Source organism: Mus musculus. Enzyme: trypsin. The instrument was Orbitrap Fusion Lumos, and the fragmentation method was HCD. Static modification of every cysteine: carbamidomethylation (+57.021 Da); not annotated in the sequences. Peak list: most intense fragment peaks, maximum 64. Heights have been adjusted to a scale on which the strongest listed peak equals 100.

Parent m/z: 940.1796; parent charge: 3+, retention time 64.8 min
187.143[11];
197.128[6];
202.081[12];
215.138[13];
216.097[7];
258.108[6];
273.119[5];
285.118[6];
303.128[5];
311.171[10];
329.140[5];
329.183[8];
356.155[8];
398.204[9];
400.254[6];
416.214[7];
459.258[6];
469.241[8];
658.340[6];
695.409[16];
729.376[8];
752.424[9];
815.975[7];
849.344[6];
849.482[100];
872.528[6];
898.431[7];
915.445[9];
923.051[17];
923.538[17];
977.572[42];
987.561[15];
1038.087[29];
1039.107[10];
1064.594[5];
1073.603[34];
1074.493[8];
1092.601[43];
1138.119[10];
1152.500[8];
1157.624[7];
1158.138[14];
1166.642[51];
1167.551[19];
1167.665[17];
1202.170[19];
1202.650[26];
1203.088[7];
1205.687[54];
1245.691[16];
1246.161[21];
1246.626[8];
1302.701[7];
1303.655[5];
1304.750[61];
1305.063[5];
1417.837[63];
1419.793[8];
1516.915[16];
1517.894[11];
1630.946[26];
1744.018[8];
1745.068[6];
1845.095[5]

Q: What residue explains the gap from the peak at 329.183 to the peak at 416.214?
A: Observed difference: 87.031. Matching residue: serine (S). Residue mass: 87.032.

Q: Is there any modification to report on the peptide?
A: No, none.

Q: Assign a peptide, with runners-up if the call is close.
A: LTNSAGEATETLNVIVLDKPGPPTGPVK (firm, 99%)

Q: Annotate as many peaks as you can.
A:
849.482,y9+
1417.837,y14+
1304.750,y13+
1205.687,y12+
1166.642,y23++
1092.601,y11+
977.572,y10+
1073.603,y21++
1038.087,y20++
1630.946,y16+
1202.170,y24++
923.051,y18++
695.409,y7+
1516.915,y15+
1245.691,y25++
987.561,y19++
1158.138,y23-NH3++
215.138,b2+
202.081,int. NS
187.143,a2+
311.171,b3-H2O+
1138.119,y22++
398.204,b4-H2O+
752.424,y8+
329.183,b3+
1744.018,y17+
469.241,b5-H2O+
1302.701,y26++
815.975,y16++
416.214,b4+
216.097,int. TN
1157.624,y23-H2O++
197.128,b2-H2O+
285.118,int. TNS-H2O
400.254,y4+
872.528,y17++
258.108,int. AGE
273.119,int. NSA
1845.095,y18+
1064.594,y21-H2O++
303.128,int. TNS

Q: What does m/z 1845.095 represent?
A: m/z 1845.095 is due to y18+, that is, the last 18 residues (TLNVIVLDKPGPPTGPVK), charge 1+.

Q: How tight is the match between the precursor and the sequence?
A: Calculation gives m/z 940.1781, hence an error of +1.6 ppm.

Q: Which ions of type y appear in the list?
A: y4, y7, y8, y9, y10, y11, y12, y13, y14, y15, y16, y17, y18, y19, y20, y21, y22, y23, y24, y25 and y26.

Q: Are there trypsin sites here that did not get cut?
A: Missed sites: 0.